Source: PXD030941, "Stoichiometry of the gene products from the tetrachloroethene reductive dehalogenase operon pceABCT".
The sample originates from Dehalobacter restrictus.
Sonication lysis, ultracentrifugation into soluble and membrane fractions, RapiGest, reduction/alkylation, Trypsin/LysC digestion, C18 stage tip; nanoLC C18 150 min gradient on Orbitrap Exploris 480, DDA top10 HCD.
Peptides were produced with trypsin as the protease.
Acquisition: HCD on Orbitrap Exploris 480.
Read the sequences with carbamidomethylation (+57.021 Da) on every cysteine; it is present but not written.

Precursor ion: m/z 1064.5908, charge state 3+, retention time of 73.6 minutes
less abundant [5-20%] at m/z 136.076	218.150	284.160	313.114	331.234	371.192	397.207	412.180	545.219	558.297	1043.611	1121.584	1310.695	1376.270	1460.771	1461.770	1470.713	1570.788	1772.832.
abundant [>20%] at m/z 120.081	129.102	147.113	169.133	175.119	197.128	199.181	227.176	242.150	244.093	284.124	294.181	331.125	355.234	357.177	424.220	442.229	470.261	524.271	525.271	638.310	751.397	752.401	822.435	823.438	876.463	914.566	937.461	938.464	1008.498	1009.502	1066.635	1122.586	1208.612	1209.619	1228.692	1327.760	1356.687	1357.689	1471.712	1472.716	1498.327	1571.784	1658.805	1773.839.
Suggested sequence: PVSSAIEILRPQTTEEIVGQESALQALLAK (highly likely)
Monoisotopic mass: 3190.7449 Da
Backbone bonds with an ion: 13 of 29
Protein: endopeptidase La (lonC, A0A857DKA6)
Species: Dehalobacter restrictus
Measured neutral mass: 3190.751 Da
Marked peaks: y1-H2O at 129.102, y1 at 147.113, a2 at 169.133, b2 at 197.128, y2 at 218.150, b3 at 284.160, y3 at 331.234, b4 at 371.192, b5-H2O at 424.220, b5 at 442.229, b16²⁺ at 876.463, y9 at 914.566, y10 at 1043.611, b10 at 1066.635, b23-H2O²⁺ at 1209.619, y12 at 1228.692, y13 at 1327.760, y28²⁺ at 1498.327